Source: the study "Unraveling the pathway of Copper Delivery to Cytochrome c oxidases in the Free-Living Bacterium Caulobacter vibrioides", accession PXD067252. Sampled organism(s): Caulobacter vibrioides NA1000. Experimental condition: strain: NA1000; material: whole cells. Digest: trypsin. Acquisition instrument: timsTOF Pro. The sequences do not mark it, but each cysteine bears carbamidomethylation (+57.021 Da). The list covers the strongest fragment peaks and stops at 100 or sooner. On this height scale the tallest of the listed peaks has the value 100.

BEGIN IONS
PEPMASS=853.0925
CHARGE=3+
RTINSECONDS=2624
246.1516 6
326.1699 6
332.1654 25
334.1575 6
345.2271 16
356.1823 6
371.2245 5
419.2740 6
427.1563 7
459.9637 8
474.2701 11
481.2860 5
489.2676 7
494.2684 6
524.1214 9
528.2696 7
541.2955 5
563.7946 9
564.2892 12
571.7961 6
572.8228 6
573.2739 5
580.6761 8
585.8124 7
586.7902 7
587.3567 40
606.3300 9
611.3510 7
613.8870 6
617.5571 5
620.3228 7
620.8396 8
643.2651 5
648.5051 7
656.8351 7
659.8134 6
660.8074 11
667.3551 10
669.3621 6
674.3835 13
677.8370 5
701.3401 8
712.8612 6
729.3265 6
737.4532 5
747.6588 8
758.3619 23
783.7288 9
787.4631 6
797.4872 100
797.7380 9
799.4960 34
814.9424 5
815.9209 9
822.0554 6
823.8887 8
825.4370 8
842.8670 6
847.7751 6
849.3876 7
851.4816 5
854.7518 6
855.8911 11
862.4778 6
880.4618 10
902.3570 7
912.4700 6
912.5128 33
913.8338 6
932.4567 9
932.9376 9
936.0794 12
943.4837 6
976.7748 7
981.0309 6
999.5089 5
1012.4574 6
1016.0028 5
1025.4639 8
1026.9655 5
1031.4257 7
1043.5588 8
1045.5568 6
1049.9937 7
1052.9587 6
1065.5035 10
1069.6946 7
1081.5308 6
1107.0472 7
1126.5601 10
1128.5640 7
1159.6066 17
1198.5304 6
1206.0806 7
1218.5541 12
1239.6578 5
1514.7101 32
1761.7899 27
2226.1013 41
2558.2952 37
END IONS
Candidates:
- AIM[Oxidation]PVHLYGQICDMDPILEVAR - highly likely
Molecular formula: C112H181N29O33S3
Precursor mass error: +0.7 ppm
Intensity explained: 35%
Cleavages seen: 10 of 21
Protein match: GDP-perosamine synthase (per, Q9A9H3)
Position in protein: 127-148
Taxon: Caulobacter vibrioides
Interpreted peaks:
- 246.1516: y2
- 326.1699: internal DPI
- 332.1654: b3
- 345.2271: y3
- 474.2701: y4
- 563.7946: b10 2+
- 587.3567: y5
- 620.3228: b11 2+
- 659.8134: y11 2+
- 667.3551: internal PVHLYG
- 797.4872: y7
- 912.5128: y8
- 1043.5588: y9
- 1107.0472: b19 2+
- 1126.5601: b10
- 1239.6578: b11
- 1514.7101: b13
- 2226.1013: y19